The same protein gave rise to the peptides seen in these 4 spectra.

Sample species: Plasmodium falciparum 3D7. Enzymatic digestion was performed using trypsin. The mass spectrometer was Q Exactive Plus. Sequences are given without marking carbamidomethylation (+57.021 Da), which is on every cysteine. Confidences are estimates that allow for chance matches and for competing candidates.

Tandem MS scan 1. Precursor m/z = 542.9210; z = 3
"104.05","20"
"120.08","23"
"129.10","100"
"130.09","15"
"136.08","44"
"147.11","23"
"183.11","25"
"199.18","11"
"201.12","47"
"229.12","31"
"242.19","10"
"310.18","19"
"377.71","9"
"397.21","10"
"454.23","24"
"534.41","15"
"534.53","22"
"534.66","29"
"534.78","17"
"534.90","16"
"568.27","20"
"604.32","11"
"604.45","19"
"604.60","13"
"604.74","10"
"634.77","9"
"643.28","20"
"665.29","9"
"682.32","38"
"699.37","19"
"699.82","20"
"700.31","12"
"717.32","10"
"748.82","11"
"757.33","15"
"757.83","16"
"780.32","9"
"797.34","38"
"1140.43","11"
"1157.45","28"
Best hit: LDLKDNMDNNGSYK, confident
Fragment annotation: 147.11 -> y1, 310.18 -> y2, 397.21 -> y3, 454.23 -> y4, 568.27 -> y5, 682.32 -> y6, 797.34 -> y7, 1157.45 -> y10, 643.28 -> y11++, 699.82 -> y12++, 229.12 -> b2, 699.37 -> b6, 129.10 -> y1-H2O, 130.09 -> y1-NH3, 665.29 -> y6-NH3, 780.32 -> y7-NH3, 1140.43 -> y10-NH3, 634.77 -> y11-NH3++, 748.82 -> y13-NH3++, 201.12 -> a2, 242.19 -> int LK, 104.05 -> imm(M), 136.08 -> imm(Y)

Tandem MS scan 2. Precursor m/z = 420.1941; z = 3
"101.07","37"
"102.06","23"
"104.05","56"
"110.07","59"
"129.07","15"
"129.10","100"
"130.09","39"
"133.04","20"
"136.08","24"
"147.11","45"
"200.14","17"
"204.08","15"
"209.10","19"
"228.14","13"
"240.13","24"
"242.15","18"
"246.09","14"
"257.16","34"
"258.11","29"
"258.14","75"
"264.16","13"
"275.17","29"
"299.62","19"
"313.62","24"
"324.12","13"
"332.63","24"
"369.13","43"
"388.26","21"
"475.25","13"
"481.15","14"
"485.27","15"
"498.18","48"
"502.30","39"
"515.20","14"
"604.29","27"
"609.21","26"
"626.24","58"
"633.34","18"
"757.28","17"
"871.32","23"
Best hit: CAHEQMNIQK, confident
Fragment annotation: 147.11 -> y1, 275.17 -> y2, 388.26 -> y3, 502.30 -> y4, 633.34 -> y5, 369.13 -> b3, 498.18 -> b4, 626.24 -> b5, 313.62 -> b5++, 757.28 -> b6, 871.32 -> b7, 129.10 -> y1-H2O, 130.09 -> y1-NH3, 257.16 -> y2-H2O, 258.14 -> y2-NH3, 485.27 -> y4-NH3, 609.21 -> b5-NH3, 133.04 -> a1, 204.08 -> a2, 200.14 -> int NI-CO, 209.10 -> int AH, 228.14 -> int NI, 242.15 -> int IQ, 246.09 -> int MN, 101.07 -> imm(Q), 102.06 -> imm(E), 104.05 -> imm(M), 110.07 -> imm(H)

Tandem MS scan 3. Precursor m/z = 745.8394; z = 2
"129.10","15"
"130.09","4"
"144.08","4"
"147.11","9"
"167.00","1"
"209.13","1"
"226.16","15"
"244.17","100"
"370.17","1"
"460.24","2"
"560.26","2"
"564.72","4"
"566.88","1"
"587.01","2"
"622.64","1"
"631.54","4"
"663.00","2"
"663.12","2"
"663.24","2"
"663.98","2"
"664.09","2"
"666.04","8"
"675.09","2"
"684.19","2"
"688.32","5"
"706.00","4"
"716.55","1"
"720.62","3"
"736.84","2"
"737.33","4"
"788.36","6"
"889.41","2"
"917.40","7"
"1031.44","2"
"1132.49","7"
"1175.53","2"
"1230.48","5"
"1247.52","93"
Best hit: DRSENSVENTDPK, confident
Fragment annotation: 147.11 -> y1, 244.17 -> y2, 460.24 -> y4, 688.32 -> y12++, 788.36 -> b7, 917.40 -> b8, 1031.44 -> b9, 1132.49 -> b10, 1247.52 -> b11, 129.10 -> y1-H2O, 130.09 -> y1-NH3, 226.16 -> y2-H2O, 1230.48 -> b11-NH3, 736.84 -> prec-H2O++, 737.33 -> prec-NH3++

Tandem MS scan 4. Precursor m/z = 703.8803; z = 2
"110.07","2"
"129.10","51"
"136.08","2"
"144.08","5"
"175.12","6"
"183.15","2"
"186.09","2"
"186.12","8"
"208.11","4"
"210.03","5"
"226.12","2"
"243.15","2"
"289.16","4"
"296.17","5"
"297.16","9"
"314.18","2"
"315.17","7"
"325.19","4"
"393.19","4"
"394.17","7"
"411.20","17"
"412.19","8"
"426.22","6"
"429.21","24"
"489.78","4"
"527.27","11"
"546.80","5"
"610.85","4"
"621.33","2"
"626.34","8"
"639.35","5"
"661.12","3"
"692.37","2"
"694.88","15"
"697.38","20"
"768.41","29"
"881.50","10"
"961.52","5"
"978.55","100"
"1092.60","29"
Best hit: EGKNPIAAVTHNR, confident
Fragment annotation: 175.12 -> y1, 289.16 -> y2, 426.22 -> y3, 527.27 -> y4, 626.34 -> y5, 697.38 -> y6, 768.41 -> y7, 881.50 -> y8, 978.55 -> y9, 489.78 -> y9++, 1092.60 -> y10, 546.80 -> y10++, 610.85 -> y11++, 315.17 -> b3, 429.21 -> b4, 639.35 -> b6, 961.52 -> y9-NH3, 297.16 -> b3-H2O, 411.20 -> b4-H2O, 412.19 -> b4-NH3, 621.33 -> b6-H2O, 692.37 -> b7-H2O, 694.88 -> prec-H2O++, 186.12 -> int GK, 243.15 -> int KN, 325.19 -> int NPI, 110.07 -> imm(H)

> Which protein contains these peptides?
Nucleosome assembly protein (PF3D7_0919000, Q8I2W3).

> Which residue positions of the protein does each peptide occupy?
DRSENSVENTDPK (4-16), CAHEQMNIQK (47-56), LDLKDNMDNNGSYK (107-120), EGKNPIAAVTHNR (161-173).

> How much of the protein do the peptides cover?
Covered: 50 of 269 residues = 19%.